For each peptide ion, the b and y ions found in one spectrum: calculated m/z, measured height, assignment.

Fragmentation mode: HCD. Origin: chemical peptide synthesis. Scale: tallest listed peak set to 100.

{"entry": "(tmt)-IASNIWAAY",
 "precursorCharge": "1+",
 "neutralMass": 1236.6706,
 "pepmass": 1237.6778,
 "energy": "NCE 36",
 "msms": [[343.254,27,"b(1)"],[414.291,23,"b(2)"],[501.323,27,"b(3)"],[615.366,100,"b(4)"],[728.450,40,"b(5)"],[914.530,16,"b(6)"],[985.567,8,"b(7)"],[1056.604,2,"b(8)"]]}

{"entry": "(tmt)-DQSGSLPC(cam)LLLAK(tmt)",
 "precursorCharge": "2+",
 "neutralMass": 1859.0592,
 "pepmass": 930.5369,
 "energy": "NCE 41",
 "msms": [[345.197,52,"b(1)"],[376.276,55,"y(1)"],[447.313,51,"y(2)"],[473.256,24,"b(2)"],[560.288,17,"b(3)"],[560.397,37,"y(3)"],[617.309,27,"b(4)"],[673.481,21,"y(4)"],[704.341,100,"b(5)"],[786.565,10,"y(5)"],[817.425,73,"b(6)"],[914.478,4,"b(7)"],[946.596,6,"y(6)"],[1043.648,42,"y(7)"],[1074.509,22,"b(8)"],[1156.733,3,"y(8)"],[1187.593,13,"b(9)"],[1243.765,1,"y(9)"],[1300.677,10,"b(10)"],[1387.818,2,"y(11)"],[1413.761,4,"b(11)"],[1484.798,1,"b(12)"]]}

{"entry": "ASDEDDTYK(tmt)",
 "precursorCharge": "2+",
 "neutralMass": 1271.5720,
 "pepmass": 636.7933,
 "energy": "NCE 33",
 "msms": [[159.076,9,"b(2)"],[274.103,18,"b(3)"],[376.276,100,"y(1)"],[403.146,6,"b(4)"],[518.173,6,"b(5)"],[539.339,99,"y(2)"],[640.387,58,"y(3)"],[755.414,52,"y(4)"],[870.441,54,"y(5)"],[999.483,12,"y(6)"]]}

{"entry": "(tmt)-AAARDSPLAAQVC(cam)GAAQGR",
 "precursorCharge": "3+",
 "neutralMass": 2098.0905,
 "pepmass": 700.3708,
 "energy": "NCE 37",
 "msms": [[232.140,8,"y(2)"],[300.195,7,"b(4)++"],[301.207,8,"b(1)"],[357.708,55,"b(5)++"],[360.199,4,"y(3)"],[372.244,4,"b(2)"],[401.224,17,"b(6)++"],[409.701,2,"y(8)++"],[431.236,12,"y(4)"],[443.282,7,"b(3)"],[449.751,5,"b(7)++"],[502.273,7,"y(5)"],[506.293,22,"b(8)++"],[541.811,43,"b(9)++"],[559.295,39,"y(6)"],[577.330,34,"b(10)++"],[641.359,100,"b(11)++"],[649.835,2,"y(13)++"],[690.893,32,"b(12)++"],[714.410,6,"b(5)"],[719.325,74,"y(7)"],[770.909,11,"b(13)++"],[799.420,19,"b(14)++"],[818.394,40,"y(8)"],[834.938,18,"b(15)++"],[870.457,8,"b(16)++"],[899.952,6,"y(18)++"],[934.486,3,"b(17)++"],[946.452,18,"y(9)"],[962.997,7,"b(18)++"],[1011.578,3,"b(8)"],[1017.489,18,"y(10)"],[1082.616,5,"b(9)"],[1088.527,12,"y(11)"],[1153.653,6,"b(10)"],[1201.611,2,"y(12)"],[1281.711,5,"b(11)"],[1298.663,8,"y(13)"],[1385.695,8,"y(14)"]]}

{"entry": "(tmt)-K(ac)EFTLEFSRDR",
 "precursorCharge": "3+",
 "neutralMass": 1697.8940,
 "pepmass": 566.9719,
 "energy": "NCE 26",
 "msms": [[175.119,68,"y(1)"],[290.146,3,"y(2)"],[340.677,41,"y(5)++"],[389.221,16,"b(4)++"],[400.276,5,"b(1)"],[405.199,4,"y(6)++"],[461.741,4,"y(7)++"],[510.284,6,"b(6)++"],[529.318,13,"b(2)"],[585.799,23,"y(9)++"],[650.320,4,"y(10)++"],[676.387,7,"b(3)"],[680.347,3,"y(5)"],[705.385,4,"b(9)++"],[762.898,100,"b(10)++"],[777.434,12,"b(4)"],[809.390,3,"y(6)"],[890.518,7,"b(5)"],[1019.561,12,"b(6)"]]}